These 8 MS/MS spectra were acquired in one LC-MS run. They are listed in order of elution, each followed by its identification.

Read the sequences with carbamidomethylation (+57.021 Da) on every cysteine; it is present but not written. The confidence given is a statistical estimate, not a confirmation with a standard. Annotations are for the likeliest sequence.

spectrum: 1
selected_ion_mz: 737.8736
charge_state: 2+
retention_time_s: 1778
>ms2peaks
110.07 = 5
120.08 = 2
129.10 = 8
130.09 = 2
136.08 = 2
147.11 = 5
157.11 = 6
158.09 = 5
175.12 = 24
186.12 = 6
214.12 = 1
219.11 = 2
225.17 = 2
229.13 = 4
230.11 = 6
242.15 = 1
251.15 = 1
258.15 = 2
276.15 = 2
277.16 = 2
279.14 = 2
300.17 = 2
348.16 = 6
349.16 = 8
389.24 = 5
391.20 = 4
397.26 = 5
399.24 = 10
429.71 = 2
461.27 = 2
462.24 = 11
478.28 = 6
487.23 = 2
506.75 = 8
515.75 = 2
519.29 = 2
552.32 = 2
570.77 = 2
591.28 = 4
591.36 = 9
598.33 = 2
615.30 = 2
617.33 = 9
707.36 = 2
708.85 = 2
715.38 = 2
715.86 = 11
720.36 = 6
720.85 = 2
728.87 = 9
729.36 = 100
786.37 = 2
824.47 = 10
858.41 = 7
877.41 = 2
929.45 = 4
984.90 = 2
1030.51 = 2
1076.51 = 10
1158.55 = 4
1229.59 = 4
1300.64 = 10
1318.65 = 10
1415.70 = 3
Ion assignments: 175.12: y1, 617.33: y6, 877.41: y8, 1076.51: y10, 1318.65: y12, 399.24: b3, 598.33: b5, 729.36: b6, 858.41: b7, 429.71: b7^2, 929.45: b8, 1030.51: b9, 515.75: b9^2, 1158.55: b10, 1229.59: b11, 615.30: b11^2, 1300.64: b12, 157.11: y1-H2O, 158.09: y1-NH3, 229.13: y2-NH3, 300.17: y3-NH3, 506.75: b9-H2O^2, 570.77: b10-H2O^2, 728.87: parent-H2O^2, 230.11: internal-TQ
Top candidate: RLEQAMEATQAAR
Match confidence: high
Calculated monoisotopic mass: 1473.7358 Da; Mass error: -2.1 ppm; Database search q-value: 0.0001

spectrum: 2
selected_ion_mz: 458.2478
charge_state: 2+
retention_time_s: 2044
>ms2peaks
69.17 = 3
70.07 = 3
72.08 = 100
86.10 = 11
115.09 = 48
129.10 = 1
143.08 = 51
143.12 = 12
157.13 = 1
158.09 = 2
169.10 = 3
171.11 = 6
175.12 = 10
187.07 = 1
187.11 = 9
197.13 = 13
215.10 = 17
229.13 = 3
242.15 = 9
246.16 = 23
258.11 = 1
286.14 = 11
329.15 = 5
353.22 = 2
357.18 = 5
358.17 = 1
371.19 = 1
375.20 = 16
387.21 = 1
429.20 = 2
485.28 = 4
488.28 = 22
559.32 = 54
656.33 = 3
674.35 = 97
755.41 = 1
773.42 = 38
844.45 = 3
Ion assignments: 175.12: y1, 246.16: y2, 375.20: y3, 488.28: y4, 559.32: y5, 674.35: y6, 773.42: y7, 387.21: y7^2, 844.45: y8, 143.08: b2, 242.15: b3, 357.18: b4, 158.09: y1-NH3, 229.13: y2-NH3, 358.17: y3-NH3, 656.33: y6-H2O, 755.41: y7-H2O, 115.09: a2, 143.12: internal-AV-CO, 171.11: internal-AV, 187.07: internal-DA, 187.11: internal-VD-CO, 215.10: internal-VD, 286.14: internal-AVD, 429.20: internal-DALE, 72.08: V immonium, 86.10: L/I immonium
Top candidate: AAVDALEAR
Match confidence: high
Calculated monoisotopic mass: 914.4821 Da; Mass error: -1.2 ppm; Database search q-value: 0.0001

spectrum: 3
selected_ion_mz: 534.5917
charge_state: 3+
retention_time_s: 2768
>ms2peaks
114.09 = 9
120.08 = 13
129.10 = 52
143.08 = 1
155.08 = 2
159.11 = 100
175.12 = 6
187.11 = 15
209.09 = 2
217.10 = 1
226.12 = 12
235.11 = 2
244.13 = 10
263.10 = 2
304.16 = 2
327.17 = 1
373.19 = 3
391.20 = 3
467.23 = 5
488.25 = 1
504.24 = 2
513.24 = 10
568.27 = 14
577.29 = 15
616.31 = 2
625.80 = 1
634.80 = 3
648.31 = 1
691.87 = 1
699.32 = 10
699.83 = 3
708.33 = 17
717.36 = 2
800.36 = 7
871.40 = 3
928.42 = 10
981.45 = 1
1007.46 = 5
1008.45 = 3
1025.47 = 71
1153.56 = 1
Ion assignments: 175.12: y1, 304.16: y2, 467.23: y3, 568.27: y4, 699.32: y5, 800.36: y6, 871.40: y7, 928.42: y8, 1025.47: y9, 513.24: y9^2, 1153.56: y10, 634.80: y11^2, 708.33: y12^2, 187.11: b2, 1007.46: y9-H2O, 1008.45: y9-NH3, 504.24: y9-H2O^2, 625.80: y11-H2O^2, 159.11: a2, 155.08: internal-PG, 226.12: internal-PGA, 235.11: internal-FD-CO, 244.13: internal-DK, 263.10: internal-FD, 327.17: internal-PGAT, 391.20: internal-FDK, 488.25: internal-FDKP, 120.08: F immonium
Top candidate: SVFDKPGATMTYER
Match confidence: high
Calculated monoisotopic mass: 1600.7555 Da; Mass error: -1.4 ppm; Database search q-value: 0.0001; Protein match: Methanobactin biosynthesis cassette protein MbnB (mbnB, A0ABX6EJ55); Position in protein: 228-241

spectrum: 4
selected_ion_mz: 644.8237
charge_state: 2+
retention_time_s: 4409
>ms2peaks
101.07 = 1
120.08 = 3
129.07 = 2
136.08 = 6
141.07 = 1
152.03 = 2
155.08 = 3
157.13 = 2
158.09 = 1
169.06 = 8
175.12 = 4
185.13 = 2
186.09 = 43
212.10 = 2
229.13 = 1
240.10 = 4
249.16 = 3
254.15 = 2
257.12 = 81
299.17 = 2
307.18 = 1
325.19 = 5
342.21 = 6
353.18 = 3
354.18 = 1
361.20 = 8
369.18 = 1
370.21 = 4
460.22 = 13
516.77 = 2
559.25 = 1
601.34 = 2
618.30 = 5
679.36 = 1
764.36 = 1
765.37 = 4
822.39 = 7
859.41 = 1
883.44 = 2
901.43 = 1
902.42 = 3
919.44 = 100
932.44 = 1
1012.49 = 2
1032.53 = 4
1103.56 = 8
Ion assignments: 175.12: y1, 361.20: y2, 618.30: y5, 765.37: y6, 822.39: y7, 919.44: y8, 460.22: y8^2, 1032.53: y9, 516.77: y9^2, 1103.56: y10, 186.09: b2, 257.12: b3, 370.21: b4, 901.43: y8-H2O, 902.42: y8-NH3, 169.06: b2-NH3, 240.10: b3-NH3, 353.18: b4-NH3, 158.09: a2, 229.13: a3, 342.21: a4, 129.07: internal-GA, 155.08: internal-PG, 157.13: internal-AL-CO, 185.13: internal-AL, 559.25: internal-PGFGAE, 101.07: Q immonium, 120.08: F immonium
Top candidate: GQALPGFGAEWR
Match confidence: high
Calculated monoisotopic mass: 1287.6360 Da; Mass error: -2.5 ppm; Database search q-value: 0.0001; Protein match: LPS-assembly protein LptD (lptD, A0ABX6EG30); Position in protein: 536-547

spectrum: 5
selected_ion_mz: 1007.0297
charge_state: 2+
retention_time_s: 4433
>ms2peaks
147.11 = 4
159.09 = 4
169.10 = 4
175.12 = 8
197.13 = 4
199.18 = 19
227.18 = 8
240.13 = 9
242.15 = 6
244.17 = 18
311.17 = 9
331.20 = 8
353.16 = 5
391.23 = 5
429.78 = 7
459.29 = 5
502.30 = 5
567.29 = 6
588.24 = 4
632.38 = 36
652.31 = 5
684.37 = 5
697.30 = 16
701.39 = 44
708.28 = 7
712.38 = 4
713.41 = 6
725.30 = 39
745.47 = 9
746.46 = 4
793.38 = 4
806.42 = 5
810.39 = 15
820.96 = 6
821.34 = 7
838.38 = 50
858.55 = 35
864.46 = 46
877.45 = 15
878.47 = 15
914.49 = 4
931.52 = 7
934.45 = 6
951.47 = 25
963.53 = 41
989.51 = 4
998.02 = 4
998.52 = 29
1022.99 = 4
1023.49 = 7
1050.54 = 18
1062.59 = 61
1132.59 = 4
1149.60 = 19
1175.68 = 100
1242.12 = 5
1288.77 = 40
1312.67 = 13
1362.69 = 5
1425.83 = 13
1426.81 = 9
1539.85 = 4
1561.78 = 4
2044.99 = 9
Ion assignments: 175.12: y1, 701.39: y6, 864.46: y7, 963.53: y8, 1062.59: y9, 1175.68: y10, 1288.77: y11, 1425.83: y12, 713.41: y12^2, 1539.85: y13, 820.96: y14^2, 878.47: y15^2, 588.24: b5, 725.30: b6, 838.38: b7, 951.47: b8, 1050.54: b9, 1149.60: b10, 1312.67: b11, 684.37: y6-NH3, 708.28: b6-NH3, 934.45: b8-NH3, 1132.59: b10-NH3, 697.30: a6, 810.39: a7, 998.02: parent-H2O^2, 998.52: parent-NH3^2, 199.18: internal-II-CO, 227.18: internal-II, 353.16: internal-TNH, 159.09: W immonium
Top candidate: WADTNHIIVVYPQTISR
Match confidence: high
Calculated monoisotopic mass: 2012.0480 Da; Mass error: -1.5 ppm; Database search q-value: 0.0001

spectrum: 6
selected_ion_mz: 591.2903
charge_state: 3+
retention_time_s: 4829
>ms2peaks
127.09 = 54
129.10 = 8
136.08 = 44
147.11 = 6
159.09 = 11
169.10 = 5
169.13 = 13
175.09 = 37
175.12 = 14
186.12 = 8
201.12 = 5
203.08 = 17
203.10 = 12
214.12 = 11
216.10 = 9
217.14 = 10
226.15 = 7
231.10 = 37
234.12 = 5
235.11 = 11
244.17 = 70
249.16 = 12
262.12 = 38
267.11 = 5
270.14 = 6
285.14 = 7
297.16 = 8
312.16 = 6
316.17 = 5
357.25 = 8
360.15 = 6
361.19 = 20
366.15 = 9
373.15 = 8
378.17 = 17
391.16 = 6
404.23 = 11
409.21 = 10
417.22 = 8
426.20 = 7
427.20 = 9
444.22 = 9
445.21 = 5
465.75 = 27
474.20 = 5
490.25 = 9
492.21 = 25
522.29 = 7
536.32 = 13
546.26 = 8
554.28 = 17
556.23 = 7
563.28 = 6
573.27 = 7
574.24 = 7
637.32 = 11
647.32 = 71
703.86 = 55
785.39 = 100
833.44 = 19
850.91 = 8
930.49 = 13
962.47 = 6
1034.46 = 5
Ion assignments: 175.12: y1, 536.32: y4, 404.23: y6^2, 490.25: y8^2, 554.28: y9^2, 647.32: y10^2, 703.86: y11^2, 785.39: y12^2, 850.91: y13^2, 203.08: b2, 366.15: b3, 962.47: y8-NH3, 175.09: a2, 136.08: Y immonium, 159.09: W immonium
Top candidate: AMYLWQGDRDTLFR
Match confidence: high
Calculated monoisotopic mass: 1770.8512 Da; Mass error: -1.2 ppm; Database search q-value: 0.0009

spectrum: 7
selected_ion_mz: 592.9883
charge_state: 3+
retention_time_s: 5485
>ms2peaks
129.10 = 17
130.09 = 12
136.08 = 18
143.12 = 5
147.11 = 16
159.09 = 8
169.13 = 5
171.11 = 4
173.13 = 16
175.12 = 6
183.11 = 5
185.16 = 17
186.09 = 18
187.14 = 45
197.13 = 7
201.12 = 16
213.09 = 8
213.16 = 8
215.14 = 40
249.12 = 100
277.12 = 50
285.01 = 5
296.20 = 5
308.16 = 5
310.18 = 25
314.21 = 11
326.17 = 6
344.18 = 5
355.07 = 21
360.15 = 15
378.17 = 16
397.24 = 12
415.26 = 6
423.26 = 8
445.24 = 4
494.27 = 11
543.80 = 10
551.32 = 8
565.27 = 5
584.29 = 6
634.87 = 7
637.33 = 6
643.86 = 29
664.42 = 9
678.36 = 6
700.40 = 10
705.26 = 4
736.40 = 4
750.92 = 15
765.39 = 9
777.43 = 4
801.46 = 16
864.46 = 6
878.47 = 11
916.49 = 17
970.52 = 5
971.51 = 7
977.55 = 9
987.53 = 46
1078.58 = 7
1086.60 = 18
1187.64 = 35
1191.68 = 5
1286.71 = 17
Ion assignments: 147.11: y1, 310.18: y2, 423.26: y3, 551.32: y4, 801.46: y6, 916.49: y7, 987.53: y8, 494.27: y8^2, 1086.60: y9, 543.80: y9^2, 1187.64: y10, 1286.71: y11, 643.86: y11^2, 700.40: y12^2, 750.92: y13^2, 277.12: b2, 378.17: b3, 129.10: y1-H2O, 130.09: y1-NH3, 360.15: b3-H2O, 249.12: a2, 143.12: internal-VA-CO, 171.11: internal-VA, 173.13: internal-VT-CO, 183.11: internal-VT-H2O, 185.16: internal-LV-CO, 187.14: internal-TL-CO, 197.13: internal-TL-H2O, 201.12: internal-VT, 213.16: internal-LV, 215.14: internal-TL, 296.20: internal-TLV-H2O, 314.21: internal-TLV, 326.17: internal-ETL-H2O, 344.18: internal-ETL, 415.26: internal-TLVT, 136.08: Y immonium
Top candidate: FETLVTVADHLQIYK
Match confidence: high
Calculated monoisotopic mass: 1775.9458 Da; Mass error: -1.5 ppm; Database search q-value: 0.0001; Protein match: Glutamine synthetase (glnA, A0A3G8M7X7); Position in protein: 226-240

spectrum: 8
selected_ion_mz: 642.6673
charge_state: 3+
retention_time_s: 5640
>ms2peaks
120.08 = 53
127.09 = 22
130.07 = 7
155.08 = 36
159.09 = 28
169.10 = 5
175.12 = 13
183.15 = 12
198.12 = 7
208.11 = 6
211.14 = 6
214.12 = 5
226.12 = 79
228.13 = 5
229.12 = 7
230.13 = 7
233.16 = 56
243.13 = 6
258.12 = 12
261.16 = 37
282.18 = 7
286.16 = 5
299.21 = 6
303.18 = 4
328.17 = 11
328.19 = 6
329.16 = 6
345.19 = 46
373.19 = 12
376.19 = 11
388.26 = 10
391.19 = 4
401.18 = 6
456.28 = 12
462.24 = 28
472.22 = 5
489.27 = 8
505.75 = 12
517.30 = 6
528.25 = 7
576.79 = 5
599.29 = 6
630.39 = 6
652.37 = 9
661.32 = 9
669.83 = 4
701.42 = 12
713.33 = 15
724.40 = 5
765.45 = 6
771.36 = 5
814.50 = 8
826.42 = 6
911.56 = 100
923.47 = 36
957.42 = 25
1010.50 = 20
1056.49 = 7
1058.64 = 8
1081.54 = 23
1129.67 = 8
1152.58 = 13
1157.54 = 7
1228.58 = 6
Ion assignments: 175.12: y1, 391.19: y3, 528.25: y4, 599.29: y5, 713.33: y6, 826.42: y7, 923.47: y8, 462.24: y8^2, 1010.50: y9, 505.75: y9^2, 1081.54: y10, 1152.58: y11, 576.79: y11^2, 669.83: y12^2, 261.16: b2, 489.27: b4, 373.19: y3-H2O, 661.32: y12-NH3^2, 233.16: a2, 183.15: internal-PI-CO, 211.14: internal-PI, 228.13: internal-IN, 229.12: internal-LD, 230.13: internal-WA-CO, 258.12: internal-WA, 286.16: internal-VW, 329.16: internal-WAA, 376.19: internal-FLD, 401.18: internal-DVW, 472.22: internal-DVWA, 120.08: F immonium, 159.09: W immonium
Top candidate: LFLDVWAASPINAHTDR
Match confidence: high
Calculated monoisotopic mass: 1924.9795 Da; Mass error: +0.3 ppm; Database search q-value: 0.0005; Protein match: Response regulator (F7D13_09570, A0ABX6EHM1); Position in protein: 59-75

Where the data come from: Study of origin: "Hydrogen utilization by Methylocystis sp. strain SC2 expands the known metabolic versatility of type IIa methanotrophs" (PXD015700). organism=Methylocystis hydrogenophila. The sample: strain: SC2; material: cells. Peptides were produced with trypsin as the protease. Data acquired on Q Exactive.